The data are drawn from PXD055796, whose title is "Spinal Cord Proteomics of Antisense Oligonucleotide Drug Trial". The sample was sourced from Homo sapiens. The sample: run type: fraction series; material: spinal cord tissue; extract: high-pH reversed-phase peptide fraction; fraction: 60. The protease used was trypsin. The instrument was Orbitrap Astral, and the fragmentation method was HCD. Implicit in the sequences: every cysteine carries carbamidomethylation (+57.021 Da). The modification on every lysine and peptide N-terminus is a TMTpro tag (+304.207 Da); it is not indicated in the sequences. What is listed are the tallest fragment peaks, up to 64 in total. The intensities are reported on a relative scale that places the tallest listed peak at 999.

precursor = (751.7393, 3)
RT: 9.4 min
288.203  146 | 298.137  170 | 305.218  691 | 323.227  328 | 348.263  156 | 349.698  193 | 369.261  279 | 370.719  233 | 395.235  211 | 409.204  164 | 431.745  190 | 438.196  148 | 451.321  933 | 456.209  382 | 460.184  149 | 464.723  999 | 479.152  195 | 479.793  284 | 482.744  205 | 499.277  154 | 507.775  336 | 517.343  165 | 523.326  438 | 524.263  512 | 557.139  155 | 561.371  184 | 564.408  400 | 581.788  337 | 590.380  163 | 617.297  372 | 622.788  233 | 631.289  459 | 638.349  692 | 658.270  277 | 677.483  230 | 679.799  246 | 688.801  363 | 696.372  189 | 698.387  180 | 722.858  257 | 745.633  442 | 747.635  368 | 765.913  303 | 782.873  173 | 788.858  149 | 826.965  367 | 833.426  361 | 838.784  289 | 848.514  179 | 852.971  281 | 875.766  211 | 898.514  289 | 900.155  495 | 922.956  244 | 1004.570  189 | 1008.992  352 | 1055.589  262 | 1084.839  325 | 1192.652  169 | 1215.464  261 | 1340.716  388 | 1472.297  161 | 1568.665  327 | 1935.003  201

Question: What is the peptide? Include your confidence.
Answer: QQHDDFADDISLLK
ID confidence: very strong

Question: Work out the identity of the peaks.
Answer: b3++ = 349.698, y1 = 451.321, b5-NH3++ = 456.209, b5++ = 464.723, y2 = 564.408, b8++ = 631.289, y3 = 677.483, b9-H2O++ = 679.799, b9++ = 688.801, b3 = 698.387, b11++ = 788.858